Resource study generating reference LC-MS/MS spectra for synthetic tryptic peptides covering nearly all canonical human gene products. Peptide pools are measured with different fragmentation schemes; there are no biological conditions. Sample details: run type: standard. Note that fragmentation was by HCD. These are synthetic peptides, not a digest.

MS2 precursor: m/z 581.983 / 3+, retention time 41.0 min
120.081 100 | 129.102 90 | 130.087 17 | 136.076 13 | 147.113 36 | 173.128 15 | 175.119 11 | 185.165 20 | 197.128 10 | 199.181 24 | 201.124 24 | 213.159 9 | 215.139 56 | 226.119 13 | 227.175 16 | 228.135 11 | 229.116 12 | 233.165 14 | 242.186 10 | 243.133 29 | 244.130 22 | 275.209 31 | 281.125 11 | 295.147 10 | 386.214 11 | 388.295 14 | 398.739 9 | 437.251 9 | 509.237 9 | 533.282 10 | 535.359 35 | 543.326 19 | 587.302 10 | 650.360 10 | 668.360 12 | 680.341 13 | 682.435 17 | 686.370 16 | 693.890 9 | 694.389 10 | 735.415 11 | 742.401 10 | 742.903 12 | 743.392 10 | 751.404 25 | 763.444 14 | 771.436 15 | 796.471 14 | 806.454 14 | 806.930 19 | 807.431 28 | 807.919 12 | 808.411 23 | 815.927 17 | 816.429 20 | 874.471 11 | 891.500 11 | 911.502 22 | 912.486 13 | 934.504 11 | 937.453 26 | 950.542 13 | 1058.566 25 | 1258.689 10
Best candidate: LEDKTVFDNFFIKK [0.99]
Chemical formula: C83H126N18O23 | Calculated monoisotopic mass: 1742.9243 Da | Bond coverage: 13 of 13 | Observed mass: 1742.927 Da | Stretches of unproven order: none
Assignments: [(147.113, "y1"), (275.209, "y2"), (388.295, "y3"), (535.359, "y4"), (682.435, "y5"), (796.471, "y6"), (398.739, "y6++"), (911.502, "y7"), (1058.566, "y8"), (1258.689, "y10"), (693.890, "y11++"), (751.404, "y12++"), (815.927, "y13++"), (243.133, "b2"), (587.302, "b5"), (686.370, "b6"), (129.102, "y1-H2O"), (130.087, "y1-NH3"), (742.401, "y12-H2O++"), (806.930, "y13-H2O++"), (668.360, "b6-H2O"), (215.139, "a2"), (173.128, "internal TV-CO"), (201.124, "internal TV"), (242.186, "internal IK"), (244.130, "internal DK"), (120.081, "imm. F"), (694.389, "y11++ isotope"), (742.903, "y12-H2O++ isotope"), (807.431, "y13-H2O++ isotope"), (816.429, "y13++ isotope")]